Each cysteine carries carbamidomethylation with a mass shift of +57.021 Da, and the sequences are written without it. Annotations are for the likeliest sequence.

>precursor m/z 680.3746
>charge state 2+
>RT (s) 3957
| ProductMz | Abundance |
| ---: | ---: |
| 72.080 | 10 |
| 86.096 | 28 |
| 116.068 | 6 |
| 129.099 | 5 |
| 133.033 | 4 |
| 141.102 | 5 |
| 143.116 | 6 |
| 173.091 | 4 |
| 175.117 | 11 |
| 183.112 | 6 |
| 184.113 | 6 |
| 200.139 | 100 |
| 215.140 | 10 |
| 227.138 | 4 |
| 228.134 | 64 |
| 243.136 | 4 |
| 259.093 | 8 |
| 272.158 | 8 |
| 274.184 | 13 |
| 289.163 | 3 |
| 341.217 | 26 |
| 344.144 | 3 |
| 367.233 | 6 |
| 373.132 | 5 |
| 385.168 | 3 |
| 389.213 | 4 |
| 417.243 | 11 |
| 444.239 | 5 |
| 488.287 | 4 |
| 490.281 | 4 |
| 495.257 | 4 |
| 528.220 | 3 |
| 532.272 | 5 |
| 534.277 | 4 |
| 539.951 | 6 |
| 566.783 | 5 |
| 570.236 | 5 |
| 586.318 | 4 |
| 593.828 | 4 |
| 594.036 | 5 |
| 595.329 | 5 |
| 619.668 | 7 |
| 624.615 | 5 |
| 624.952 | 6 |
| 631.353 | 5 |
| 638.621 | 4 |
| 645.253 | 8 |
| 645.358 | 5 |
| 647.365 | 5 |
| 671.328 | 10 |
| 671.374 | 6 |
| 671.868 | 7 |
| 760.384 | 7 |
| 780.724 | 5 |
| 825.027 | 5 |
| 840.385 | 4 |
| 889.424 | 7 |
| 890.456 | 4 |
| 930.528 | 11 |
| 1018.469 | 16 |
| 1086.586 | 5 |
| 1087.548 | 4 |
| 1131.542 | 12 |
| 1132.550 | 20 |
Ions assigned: y1 +R = 175.117; y2 +V = 274.184; y3 +D = 389.213; y4 +V = 488.287; y8 = 930.528; y11(2+) +TGT = 595.329; b3 +VAT = 272.158; b11 = 1086.586; y11-H2O(2+) = 586.318; a2 = 143.116; precursor-H2O(2+) = 671.374; precursor-NH3(2+) = 671.868; Imm-V = 72.080; Imm-L/I = 86.096
Top candidate: VATGTLDTIVDVR
Chance of being right: 99%
Mods: none; Calculated mass: 1358.7405 Da; Mass error: -4.3 ppm; Explained intensity: 20%; Bonds covered: 7 of 12; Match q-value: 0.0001; Order not fixed by the main ion series: V1-A2, G4-T5, L6-I9
Probable co-eluting peptide: NIIEEDLDIER (2+), giving b2 = 228.134; b3 = 341.217; y3 = 417.243; y4 = 532.272; y5 = 645.358; y6 = 760.384; y7 = 889.424; y8 = 1018.469

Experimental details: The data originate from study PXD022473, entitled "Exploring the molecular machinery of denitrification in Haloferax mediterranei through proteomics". The specimen is from Haloferax mediterranei ATCC 33500. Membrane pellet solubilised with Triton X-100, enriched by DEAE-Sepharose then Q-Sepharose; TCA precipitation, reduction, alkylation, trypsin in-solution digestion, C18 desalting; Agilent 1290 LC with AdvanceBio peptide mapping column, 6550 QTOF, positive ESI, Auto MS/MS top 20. Sample conditions: strain: R-4 (ATCC 33500); material: membrane fraction (detergent micelles); genotype: wild type; treatment: anaerobic with 50 mM nitrate (denitrifying); time: 6 days anaerobic incubation; medium: 20% salt water with 0.5% yeast extract; extract: Triton X-100 solubilised membrane proteins; method: reversed-phase peptide LC, positive ESI QTOF, Auto MS/MS. Protease: trypsin. The data were collected using CID fragmentation.